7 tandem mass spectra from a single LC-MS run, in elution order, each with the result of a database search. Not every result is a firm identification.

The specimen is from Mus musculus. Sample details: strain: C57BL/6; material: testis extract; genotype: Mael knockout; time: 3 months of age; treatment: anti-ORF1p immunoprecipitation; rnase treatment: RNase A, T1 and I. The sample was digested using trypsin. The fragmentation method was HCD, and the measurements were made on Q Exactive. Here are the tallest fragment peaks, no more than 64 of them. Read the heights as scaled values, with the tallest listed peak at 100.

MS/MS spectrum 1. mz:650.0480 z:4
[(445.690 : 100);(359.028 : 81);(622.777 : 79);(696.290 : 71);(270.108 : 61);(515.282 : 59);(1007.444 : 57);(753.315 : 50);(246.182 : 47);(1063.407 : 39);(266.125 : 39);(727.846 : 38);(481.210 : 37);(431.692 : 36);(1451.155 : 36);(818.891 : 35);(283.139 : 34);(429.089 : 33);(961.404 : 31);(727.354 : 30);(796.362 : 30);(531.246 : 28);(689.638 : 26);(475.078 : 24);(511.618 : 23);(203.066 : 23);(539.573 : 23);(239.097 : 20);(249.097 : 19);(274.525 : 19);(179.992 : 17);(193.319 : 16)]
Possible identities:
1) HQEETAH[Carbamidomethyl]APGQPLHC[Carbamidomethyl]STGSPGDVK	less likely
2) HQEE[Carbamidomethyl]TAHAPGQPLHC[Carbamidomethyl]STGSPGDVK	less likely
3) HQE[Carbamidomethyl]ETAHAPGQPLHC[Carbamidomethyl]STGSPGDVK	less likely
Ions assigned under the best match: 246.182 [y2], 249.097 [b2-NH3], 266.125 [b2], 270.108 [internal-PGD], 283.139 [internal-PGQ], 445.690 [b7^2], 481.210 [b8^2], 515.282 [y5], 696.290 [b6], 727.354 [b13^2], 818.891 [y16^2], 961.404 [b8], 1007.444 [y10]

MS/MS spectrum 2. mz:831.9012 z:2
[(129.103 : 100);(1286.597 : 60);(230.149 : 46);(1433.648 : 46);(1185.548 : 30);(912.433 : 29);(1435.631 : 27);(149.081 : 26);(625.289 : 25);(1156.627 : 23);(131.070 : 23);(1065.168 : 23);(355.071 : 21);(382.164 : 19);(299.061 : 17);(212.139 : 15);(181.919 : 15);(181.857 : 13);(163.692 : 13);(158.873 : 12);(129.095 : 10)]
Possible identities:
1) TKFTGTDSSIEYSAR	highly likely
Ions assigned: 212.139 [b2-H2O], 230.149 [b2], 625.289 [y5], 912.433 [y8], 1185.548 [y11], 1286.597 [y12], 1433.648 [y13]

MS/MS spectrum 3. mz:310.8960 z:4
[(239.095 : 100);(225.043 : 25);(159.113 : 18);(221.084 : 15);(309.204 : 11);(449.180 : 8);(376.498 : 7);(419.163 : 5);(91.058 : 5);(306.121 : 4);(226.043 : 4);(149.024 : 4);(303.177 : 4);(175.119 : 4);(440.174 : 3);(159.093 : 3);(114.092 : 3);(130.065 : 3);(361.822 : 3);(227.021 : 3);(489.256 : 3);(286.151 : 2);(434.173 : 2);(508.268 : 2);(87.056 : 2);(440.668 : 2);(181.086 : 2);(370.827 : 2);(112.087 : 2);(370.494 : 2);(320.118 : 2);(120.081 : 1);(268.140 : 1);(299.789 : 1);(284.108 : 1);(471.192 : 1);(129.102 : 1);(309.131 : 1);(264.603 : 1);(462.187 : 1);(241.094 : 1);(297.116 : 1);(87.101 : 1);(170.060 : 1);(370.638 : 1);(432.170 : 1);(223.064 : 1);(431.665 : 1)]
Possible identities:
1) LSVPTSEWQR, carrying a calcium ion in place of two protons (+37.947 Da) at an undetermined site	about even
Ions assigned: 112.087 [imm(R-NH3)], 159.093 [imm(W)], 175.119 [y1], 286.151 [y2-NH3], 303.177 [y2], 320.118 [y4-NH3^2], 462.187 [y7-H2O^2], 471.192 [y7^2], 489.256 [y3]

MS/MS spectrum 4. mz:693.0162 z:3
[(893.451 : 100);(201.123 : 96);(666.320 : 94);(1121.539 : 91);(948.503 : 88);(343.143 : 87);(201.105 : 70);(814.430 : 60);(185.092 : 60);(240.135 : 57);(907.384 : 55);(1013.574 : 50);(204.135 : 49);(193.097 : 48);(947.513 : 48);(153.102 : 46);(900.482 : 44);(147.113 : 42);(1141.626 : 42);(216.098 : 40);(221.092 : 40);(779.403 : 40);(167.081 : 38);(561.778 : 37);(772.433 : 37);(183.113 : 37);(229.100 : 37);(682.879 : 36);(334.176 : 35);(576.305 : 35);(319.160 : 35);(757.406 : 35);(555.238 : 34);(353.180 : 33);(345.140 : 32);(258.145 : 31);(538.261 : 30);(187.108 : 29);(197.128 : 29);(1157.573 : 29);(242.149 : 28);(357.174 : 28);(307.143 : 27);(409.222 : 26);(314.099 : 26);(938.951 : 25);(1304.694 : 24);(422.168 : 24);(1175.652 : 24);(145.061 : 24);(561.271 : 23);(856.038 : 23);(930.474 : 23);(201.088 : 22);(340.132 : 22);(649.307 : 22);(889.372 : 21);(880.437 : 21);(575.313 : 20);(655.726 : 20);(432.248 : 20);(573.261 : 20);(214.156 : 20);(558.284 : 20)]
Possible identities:
1) ISGAEDSIENIGTTIKEN[Deamidated]GK	highly likely
Ions assigned: 147.113 [y1], 183.113 [b2-H2O], 187.108 [y2-NH3], 201.123 [b2], 204.135 [y2], 216.098 [internal-SGA], 240.135 [b3-H2O], 258.145 [b3], 319.160 [y3], 345.140 [internal-SGAE], 555.238 [b6-H2O], 558.284 [y5-H2O], 573.261 [b6], 576.305 [y5], 772.433 [y7-H2O], 930.474 [y9-H2O], 938.951 [y18^2], 948.503 [y9]

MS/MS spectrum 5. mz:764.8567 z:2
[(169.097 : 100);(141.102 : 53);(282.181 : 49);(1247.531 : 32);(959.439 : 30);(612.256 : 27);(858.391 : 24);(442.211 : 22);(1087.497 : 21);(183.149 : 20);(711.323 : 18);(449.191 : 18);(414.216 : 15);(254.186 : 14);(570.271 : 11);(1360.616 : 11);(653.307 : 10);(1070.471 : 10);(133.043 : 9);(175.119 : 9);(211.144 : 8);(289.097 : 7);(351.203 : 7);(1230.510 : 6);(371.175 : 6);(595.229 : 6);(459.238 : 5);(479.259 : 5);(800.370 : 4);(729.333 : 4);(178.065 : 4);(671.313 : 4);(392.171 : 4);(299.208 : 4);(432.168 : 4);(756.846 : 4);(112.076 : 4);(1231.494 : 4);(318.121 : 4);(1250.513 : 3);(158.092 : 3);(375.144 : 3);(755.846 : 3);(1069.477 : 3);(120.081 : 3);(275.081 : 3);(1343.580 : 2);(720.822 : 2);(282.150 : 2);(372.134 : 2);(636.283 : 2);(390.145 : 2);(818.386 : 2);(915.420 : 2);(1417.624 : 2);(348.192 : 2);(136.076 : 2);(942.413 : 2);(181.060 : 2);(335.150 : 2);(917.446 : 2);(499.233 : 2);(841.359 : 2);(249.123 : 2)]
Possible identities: unidentified

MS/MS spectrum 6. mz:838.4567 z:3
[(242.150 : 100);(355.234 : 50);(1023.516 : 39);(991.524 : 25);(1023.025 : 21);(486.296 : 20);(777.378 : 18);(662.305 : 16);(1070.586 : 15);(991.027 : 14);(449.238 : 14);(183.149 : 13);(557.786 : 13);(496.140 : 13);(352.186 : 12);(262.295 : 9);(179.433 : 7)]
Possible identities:
1) LQLLPPIRPPPASEPEP[Oxidation]GTMVEK picked at isotope +1	less likely
2) LQLLPPIRPPPASEPEPGTM[Oxidation]VEK picked at isotope +1	less likely
Ions assigned under the best match: 242.150 [b2], 355.234 [b3], 777.378 [y7], 1023.025 [y19^2]

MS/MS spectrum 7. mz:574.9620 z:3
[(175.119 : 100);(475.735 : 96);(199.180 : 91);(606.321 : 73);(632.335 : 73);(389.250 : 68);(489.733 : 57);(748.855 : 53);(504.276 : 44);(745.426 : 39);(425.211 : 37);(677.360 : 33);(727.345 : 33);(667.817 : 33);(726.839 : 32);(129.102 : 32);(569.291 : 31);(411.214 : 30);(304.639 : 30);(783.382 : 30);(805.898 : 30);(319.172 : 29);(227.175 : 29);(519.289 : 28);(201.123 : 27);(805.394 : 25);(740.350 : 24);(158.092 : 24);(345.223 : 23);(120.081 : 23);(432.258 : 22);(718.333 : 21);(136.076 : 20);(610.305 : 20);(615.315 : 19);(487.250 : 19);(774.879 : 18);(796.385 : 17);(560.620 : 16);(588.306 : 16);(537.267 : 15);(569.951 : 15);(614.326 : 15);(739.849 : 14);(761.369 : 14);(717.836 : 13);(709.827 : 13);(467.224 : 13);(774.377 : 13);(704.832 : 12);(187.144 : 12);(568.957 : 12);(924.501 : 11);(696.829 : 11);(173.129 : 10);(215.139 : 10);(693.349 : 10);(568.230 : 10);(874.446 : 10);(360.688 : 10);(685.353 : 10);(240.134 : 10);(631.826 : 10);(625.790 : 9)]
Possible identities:
1) ILTQNIQEIQDTIR with a calcium ion in place of two protons (+37.947 Da); the site is not settled	highly likely
Ions assigned: 158.092 [y1-NH3], 175.119 [y1], 187.144 [internal-LT-CO], 199.180 [a2], 215.139 [internal-LT], 227.175 [b2], 389.250 [y3], 487.250 [y4-NH3], 504.276 [y4], 537.267 [y13^3], 568.957 [precursor-H2O^3], 569.291 [precursor-NH3^3], 614.326 [y5-H2O], 615.315 [y5-NH3], 625.790 [y10-NH3^2], 632.335 [y5], 739.849 [y12-H2O^2], 740.350 [y12-H2O^2 13C], 745.426 [y6], 748.855 [y12^2], 796.385 [y13-H2O^2], 805.394 [y13^2], 805.898 [y13^2 13C]